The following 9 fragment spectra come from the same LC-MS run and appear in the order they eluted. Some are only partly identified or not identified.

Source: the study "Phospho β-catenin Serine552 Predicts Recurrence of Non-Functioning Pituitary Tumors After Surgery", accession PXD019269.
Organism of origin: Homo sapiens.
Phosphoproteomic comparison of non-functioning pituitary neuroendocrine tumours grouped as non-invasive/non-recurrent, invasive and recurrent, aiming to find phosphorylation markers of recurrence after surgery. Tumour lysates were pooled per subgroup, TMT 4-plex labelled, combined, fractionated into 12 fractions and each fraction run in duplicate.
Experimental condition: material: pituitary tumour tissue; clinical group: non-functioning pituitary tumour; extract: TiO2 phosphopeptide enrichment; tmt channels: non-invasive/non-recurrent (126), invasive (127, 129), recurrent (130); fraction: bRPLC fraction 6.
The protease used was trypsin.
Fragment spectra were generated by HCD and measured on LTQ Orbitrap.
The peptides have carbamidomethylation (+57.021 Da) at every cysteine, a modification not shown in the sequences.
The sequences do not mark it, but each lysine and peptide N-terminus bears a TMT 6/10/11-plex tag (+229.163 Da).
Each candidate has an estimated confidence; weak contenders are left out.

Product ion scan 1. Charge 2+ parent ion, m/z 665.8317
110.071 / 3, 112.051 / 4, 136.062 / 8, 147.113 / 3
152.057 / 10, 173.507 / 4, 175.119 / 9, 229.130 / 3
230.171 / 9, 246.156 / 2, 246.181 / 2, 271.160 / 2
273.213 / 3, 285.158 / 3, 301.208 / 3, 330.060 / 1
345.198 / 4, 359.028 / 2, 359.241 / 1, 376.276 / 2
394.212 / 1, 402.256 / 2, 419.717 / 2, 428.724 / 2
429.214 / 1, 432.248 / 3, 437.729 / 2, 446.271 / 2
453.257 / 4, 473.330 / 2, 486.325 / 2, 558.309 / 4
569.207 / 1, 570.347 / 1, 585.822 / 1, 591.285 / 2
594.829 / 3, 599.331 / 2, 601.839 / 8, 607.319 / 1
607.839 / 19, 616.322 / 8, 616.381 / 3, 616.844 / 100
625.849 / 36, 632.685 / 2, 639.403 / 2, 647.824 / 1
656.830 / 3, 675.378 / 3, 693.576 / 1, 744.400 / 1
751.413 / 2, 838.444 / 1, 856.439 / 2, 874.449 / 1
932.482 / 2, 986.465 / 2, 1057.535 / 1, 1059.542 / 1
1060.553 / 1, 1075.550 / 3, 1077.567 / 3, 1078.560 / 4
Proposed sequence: ATSS[Phospho]TQSLAR (75%); or ATS[Phospho]STQSLAR (25%)
Positional isomers that this scan does not fully resolve.
From protein: Nuclear mitotic apparatus protein 1 (NUMA1, Q14980)
Matched peaks, taking the likeliest candidate:
  175.119 y1
  229.130 y2-NH3
  230.171 whole tag
  246.156 y2
  273.213 a1
  301.208 b1
  359.241 y3
  402.256 b2
  446.271 y4
  558.309 b4-H3PO4
  616.844 p-H3PO4^2
  656.830 p-H2O^2
  675.378 y6
  744.400 y7-H3PO4
  874.449 b7-H3PO4
  932.482 y9-H3PO4

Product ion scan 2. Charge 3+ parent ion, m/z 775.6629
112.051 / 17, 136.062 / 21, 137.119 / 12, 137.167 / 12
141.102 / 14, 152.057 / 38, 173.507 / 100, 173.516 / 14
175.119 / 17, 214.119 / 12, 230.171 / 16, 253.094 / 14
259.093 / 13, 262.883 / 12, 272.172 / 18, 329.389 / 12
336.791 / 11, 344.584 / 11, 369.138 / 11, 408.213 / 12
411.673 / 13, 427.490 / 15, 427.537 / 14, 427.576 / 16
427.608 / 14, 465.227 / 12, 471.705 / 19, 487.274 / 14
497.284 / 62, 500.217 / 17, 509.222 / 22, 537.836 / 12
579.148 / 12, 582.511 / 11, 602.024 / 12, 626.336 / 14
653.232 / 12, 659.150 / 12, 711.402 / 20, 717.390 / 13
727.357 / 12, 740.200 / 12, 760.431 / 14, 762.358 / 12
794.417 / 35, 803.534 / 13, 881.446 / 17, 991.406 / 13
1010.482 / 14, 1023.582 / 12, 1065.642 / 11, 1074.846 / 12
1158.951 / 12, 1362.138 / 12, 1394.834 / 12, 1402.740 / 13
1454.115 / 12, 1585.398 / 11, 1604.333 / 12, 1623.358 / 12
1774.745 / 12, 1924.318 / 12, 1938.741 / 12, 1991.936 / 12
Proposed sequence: AADS[Phospho]SDSDGAEESPAEPGAPR (35%); or AADSS[Phospho]DSDGAEESPAEPGAPR (30%); or AADSSDS[Phospho]DGAEESPAEPGAPR (25%)
Positional isomers that this scan does not fully resolve.
From protein: Intron Large complex component GCFC2 (GCFC2, P16383)
Matched peaks, taking the likeliest candidate:
  175.119 y1
  230.171 whole tag
  272.172 y2
  487.274 b3
  497.284 y5
  794.417 y8
  881.446 y9
  1010.482 y10

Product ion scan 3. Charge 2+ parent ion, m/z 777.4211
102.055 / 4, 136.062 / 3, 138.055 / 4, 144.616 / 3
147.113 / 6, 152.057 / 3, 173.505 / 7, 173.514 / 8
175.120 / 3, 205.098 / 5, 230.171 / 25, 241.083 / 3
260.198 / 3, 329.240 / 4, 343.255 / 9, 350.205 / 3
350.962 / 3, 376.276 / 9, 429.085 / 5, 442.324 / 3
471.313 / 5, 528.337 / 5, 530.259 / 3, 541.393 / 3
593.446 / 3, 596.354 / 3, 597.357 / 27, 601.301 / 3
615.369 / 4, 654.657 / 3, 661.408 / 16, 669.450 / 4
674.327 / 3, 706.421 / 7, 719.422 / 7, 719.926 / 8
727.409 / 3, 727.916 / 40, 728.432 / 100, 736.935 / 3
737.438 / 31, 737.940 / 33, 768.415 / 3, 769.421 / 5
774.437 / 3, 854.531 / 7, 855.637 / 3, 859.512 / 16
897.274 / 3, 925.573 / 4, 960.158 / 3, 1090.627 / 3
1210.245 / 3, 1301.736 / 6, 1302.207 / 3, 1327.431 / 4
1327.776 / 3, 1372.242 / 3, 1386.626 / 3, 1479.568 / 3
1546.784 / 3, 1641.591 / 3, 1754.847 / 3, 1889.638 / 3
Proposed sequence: LQGS[Phospho]PTPTSK (98%)
Monoisotopic mass: 1552.8268 Da
Mass error: +0.6 ppm
Explained intensity: 42%
From protein: Caskin-1 (CASKIN1, Q8WXD9)
Matched peaks:
  230.171 whole tag
  343.255 b1
  376.276 y1
  471.313 b2
  528.337 b3
  597.357 b4-H3PO4
  661.408 y4
  728.432 p-H3PO4^2
  768.415 p-H2O^2
  859.512 y6

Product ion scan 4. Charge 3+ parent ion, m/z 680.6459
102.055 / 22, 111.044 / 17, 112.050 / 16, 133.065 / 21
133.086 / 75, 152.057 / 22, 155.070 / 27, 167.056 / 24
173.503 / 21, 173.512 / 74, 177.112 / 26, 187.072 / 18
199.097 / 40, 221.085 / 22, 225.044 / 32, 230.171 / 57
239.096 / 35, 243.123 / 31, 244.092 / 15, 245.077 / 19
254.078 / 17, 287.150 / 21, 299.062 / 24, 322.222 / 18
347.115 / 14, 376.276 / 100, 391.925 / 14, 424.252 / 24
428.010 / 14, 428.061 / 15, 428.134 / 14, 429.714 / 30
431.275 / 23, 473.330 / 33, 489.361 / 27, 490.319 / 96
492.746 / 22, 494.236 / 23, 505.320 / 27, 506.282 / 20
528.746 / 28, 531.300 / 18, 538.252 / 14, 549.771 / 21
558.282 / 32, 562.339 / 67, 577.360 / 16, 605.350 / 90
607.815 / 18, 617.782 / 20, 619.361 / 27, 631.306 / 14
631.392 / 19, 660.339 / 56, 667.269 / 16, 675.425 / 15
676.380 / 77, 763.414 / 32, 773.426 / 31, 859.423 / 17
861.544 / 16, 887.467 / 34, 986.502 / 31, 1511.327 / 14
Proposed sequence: EFVSS[Phospho]DESSSGENK (45%); or EFVS[Phospho]SDESSSGENK (45%); or EFVSSDES[Phospho]SSGENK (5%)
Positional isomers that this scan does not fully resolve.
From protein: FACT complex subunit SSRP1 (SSRP1, Q08945)
Matched peaks, taking the likeliest candidate:
  102.055 immonium E
  230.171 whole tag
  376.276 y1
  490.319 y2
  506.282 b2
  577.360 a3
  605.350 b3
  619.361 y3
  676.380 y4
  763.414 y5

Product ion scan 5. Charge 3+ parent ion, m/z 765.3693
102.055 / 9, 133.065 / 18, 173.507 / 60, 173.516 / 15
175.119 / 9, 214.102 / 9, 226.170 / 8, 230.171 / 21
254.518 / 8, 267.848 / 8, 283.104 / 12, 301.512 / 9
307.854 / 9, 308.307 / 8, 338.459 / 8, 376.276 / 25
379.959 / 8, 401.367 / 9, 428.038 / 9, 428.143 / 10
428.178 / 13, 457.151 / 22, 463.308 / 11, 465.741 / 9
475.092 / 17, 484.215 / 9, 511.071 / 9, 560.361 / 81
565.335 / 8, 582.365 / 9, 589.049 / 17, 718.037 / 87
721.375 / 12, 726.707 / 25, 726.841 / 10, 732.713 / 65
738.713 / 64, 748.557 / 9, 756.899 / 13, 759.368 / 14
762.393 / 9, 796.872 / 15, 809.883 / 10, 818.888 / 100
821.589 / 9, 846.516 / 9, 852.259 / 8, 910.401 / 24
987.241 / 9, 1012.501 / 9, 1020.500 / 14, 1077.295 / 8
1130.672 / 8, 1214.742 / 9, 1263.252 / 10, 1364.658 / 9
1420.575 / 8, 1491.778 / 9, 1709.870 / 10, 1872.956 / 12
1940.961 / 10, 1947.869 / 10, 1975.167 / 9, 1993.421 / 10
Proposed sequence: DYSEADGLSERTT[Phospho]PSK (80%); or DYSEADGLSERT[Phospho]TPSK (5%)
Positional isomers that this scan does not fully resolve.
From protein: Band 4.1-like protein 1 (EPB41L1, Q9H4G0)
Matched peaks, taking the likeliest candidate:
  102.055 immonium E
  230.171 whole tag
  376.276 y1
  463.308 y2
  560.361 y3
  726.841 b11^2
  732.713 p-H3PO4^3
  759.368 p-H2O^3
  818.888 b13-H3PO4^2
  910.401 b6

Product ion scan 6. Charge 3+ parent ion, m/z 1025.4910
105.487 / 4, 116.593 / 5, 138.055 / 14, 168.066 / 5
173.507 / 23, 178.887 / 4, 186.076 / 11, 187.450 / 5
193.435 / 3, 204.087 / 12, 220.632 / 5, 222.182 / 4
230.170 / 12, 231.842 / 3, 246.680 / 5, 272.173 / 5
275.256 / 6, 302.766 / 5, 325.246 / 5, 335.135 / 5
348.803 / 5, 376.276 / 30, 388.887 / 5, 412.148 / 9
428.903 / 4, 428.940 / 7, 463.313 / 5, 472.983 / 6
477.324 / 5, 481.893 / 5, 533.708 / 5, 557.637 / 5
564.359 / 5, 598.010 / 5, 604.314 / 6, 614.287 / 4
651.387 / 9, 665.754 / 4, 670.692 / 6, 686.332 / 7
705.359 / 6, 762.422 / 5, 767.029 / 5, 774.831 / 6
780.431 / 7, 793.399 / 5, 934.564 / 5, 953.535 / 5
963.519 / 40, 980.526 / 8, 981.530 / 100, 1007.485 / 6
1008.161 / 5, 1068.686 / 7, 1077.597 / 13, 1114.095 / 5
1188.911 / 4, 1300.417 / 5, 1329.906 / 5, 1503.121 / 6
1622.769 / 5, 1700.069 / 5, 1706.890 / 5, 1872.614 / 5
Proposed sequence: DTSATSQSVNGS[Phospho]PQAEQPSLESTSK (80%); or DTSATS[Phospho]QSVNGSPQAEQPSLESTSK (5%)
Positional isomers that this scan does not fully resolve.
From protein: Zinc finger C3HC-type protein 1 (ZC3HC1, Q86WB0)
Matched peaks, taking the likeliest candidate:
  230.170 whole tag
  376.276 y1
  463.313 y2
  564.359 y3
  604.314 b4
  651.387 y4
  705.359 b5
  762.422 y5-H2O
  780.431 y5
  963.519 y7-NH3
  1007.485 b8
  1077.597 y8

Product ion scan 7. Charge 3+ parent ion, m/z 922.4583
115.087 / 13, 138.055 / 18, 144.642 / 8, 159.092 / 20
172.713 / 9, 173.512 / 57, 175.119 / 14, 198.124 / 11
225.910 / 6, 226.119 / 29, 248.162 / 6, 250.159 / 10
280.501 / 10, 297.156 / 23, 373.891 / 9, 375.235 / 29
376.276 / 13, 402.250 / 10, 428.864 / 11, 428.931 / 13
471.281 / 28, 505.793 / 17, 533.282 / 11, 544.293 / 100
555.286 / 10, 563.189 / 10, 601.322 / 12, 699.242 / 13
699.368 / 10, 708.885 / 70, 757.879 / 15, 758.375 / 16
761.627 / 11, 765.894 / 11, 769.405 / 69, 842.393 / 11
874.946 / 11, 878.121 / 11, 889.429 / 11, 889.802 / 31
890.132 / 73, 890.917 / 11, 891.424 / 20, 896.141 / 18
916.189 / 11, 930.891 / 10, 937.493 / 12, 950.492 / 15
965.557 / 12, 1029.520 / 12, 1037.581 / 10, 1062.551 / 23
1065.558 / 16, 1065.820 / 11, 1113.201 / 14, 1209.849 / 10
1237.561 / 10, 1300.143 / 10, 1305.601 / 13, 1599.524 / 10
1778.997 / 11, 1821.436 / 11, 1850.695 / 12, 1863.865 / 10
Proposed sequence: QADPQPQAWPPPDS[Phospho]PVRVDTVR (90%)
Monoisotopic mass: 2764.3537 Da
Mass error: -0.2 ppm
Explained intensity: 48%
From protein: KN motif and ankyrin repeat domain-containing protein 2 (KANK2, Q63ZY3)
Matched peaks:
  159.092 immonium W
  175.119 y1
  297.156 internal PQA
  375.235 y3
  471.281 y8^2
  505.793 y9-H3PO4^2
  544.293 b3
  708.885 y13-H3PO4^2
  757.879 y13^2
  758.375 y13^2 13C
  769.405 b5
  842.393 y14-NH3^2
  889.802 p-H3PO4^3
  890.132 p-H3PO4^3 13C
  1062.551 y19-H3PO4^2
  1065.558 b8

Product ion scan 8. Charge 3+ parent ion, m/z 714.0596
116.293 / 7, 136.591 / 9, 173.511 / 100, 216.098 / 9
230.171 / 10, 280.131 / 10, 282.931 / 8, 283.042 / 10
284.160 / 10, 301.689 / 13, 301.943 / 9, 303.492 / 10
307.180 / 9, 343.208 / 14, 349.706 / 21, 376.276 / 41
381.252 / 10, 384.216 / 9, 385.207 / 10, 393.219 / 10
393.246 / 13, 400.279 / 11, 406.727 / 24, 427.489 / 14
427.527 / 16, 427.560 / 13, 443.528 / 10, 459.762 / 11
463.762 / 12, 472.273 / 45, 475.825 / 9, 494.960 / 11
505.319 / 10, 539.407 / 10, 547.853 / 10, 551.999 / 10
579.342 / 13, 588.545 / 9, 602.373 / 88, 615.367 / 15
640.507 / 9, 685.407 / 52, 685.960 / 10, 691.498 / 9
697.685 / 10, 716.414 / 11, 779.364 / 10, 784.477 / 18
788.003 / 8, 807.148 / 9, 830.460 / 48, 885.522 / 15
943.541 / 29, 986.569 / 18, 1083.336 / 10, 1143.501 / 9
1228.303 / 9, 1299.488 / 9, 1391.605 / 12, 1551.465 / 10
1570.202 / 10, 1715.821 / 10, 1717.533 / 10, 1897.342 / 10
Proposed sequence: GISQTNLITTVT[Phospho]PEK (99%)
Monoisotopic mass: 2139.1594 Da
Mass error: -1.1 ppm
Explained intensity: 38%
From protein: Band 4.1-like protein 3 (EPB41L3, Q9Y2J2)
Matched peaks:
  230.171 whole tag
  301.689 y3^2
  343.208 y4-H3PO4^2
  376.276 y1
  400.279 b2
  505.319 y2
  602.373 y3
  615.367 b4
  685.407 y4-H3PO4
  716.414 b5
  784.477 y5-H3PO4
  830.460 b6
  885.522 y6-H3PO4
  943.541 b7
  986.569 y7-H3PO4

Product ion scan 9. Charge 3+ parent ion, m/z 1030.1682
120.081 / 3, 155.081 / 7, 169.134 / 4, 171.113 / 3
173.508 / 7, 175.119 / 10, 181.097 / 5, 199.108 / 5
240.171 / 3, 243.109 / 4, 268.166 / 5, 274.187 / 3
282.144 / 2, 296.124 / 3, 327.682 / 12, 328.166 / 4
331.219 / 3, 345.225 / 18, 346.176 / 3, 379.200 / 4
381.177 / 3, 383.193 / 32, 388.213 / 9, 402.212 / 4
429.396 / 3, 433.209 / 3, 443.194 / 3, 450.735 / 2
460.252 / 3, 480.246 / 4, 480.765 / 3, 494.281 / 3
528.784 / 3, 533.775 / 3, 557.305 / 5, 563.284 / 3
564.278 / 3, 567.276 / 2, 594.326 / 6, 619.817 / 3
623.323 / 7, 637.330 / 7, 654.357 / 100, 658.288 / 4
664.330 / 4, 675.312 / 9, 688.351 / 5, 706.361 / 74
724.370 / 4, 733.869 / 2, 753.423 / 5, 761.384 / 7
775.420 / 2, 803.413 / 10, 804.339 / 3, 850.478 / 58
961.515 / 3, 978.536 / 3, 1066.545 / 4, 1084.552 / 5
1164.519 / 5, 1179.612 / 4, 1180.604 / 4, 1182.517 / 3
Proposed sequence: TYET[Phospho]PPPSPGLDPTFSNQPVPPDAVR (95%)
Monoisotopic mass: 3087.4793 Da
Mass error: +1.1 ppm
Explained intensity: 82%
From protein: MAGUK p55 subfamily member 2 (MPP2, Q14168)
Matched peaks:
  120.081 immonium F
  155.081 internal PG
  171.113 internal GL
  175.119 y1
  181.097 internal PT-H2O
  199.108 internal PT
  243.109 internal NQ
  268.166 internal PGL
  274.187 y2
  282.144 internal PPS
  327.682 y6^2
  328.166 internal PTF-H2O
  331.219 b1
  345.225 y3
  346.176 internal PTF
  379.200 internal PPPS
  381.177 internal PPDA
  383.193 internal PGLD
  433.209 internal PTFS
  460.252 y4
  480.246 internal PGLDP
  480.765 y9-H2O^2
  494.281 b2
  557.305 y5
  567.276 internal PSPGLD
  623.323 b3
  637.330 y6-NH3
  654.357 y6
  675.312 internal PTFSNQ
  706.361 b4-H3PO4
  753.423 y7
  803.413 b5-H3PO4
  804.339 b4
  850.478 y8
  961.515 y9-NH3
  978.536 y9
  1084.552 b8-H3PO4
  1164.519 b8-H2O
  1179.612 y11